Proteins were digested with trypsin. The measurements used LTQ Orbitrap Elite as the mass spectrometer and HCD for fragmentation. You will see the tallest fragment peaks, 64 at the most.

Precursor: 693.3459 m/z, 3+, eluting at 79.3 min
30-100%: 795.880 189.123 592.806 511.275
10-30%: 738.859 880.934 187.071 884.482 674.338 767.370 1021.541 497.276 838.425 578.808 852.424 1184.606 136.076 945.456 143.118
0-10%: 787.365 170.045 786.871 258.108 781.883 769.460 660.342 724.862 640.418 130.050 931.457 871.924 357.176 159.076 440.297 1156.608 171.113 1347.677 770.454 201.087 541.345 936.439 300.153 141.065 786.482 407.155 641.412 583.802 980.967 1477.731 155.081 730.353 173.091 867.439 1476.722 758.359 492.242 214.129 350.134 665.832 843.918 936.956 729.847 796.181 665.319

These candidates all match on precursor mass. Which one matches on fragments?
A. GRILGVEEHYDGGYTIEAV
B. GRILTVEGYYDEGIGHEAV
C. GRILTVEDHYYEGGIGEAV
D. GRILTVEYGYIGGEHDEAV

The answer is C. Matching b and y ions: 6 for A, 9 for B, 21 for C and 9 for D.

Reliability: near certain
Peak labels: y2 (189.123); b2 (214.129); b4 (440.297); b5 (541.345); b6 (640.418); b7 (769.460); b8 (884.482); b9 (1021.541); b9^2 (511.275); b10 (1184.606); b10^2 (592.806); b11 (1347.677); b11^2 (674.338); b12 (1476.722); b12^2 (738.859); b13^2 (767.370); b14^2 (795.880); b15^2 (852.424); b16^2 (880.934); b17^2 (945.456); b18^2 (980.967); y2-18 (171.113); y3-18 (300.153); y4-18 (357.176); b10-18^2 (583.802); b12-18^2 (729.847); b12-17^2 (730.353); b13-18^2 (758.359); b14-18^2 (786.871); b14-17^2 (787.365); b16-18^2 (871.924); a10 (1156.608); internal EG-28 (159.076); internal EA-28 (173.091); internal EG (187.071); internal EA (201.087); internal GEA (258.108); internal YEG (350.134); internal YEGG (407.155); immonium Y (136.076); b12 M+1 (1477.731)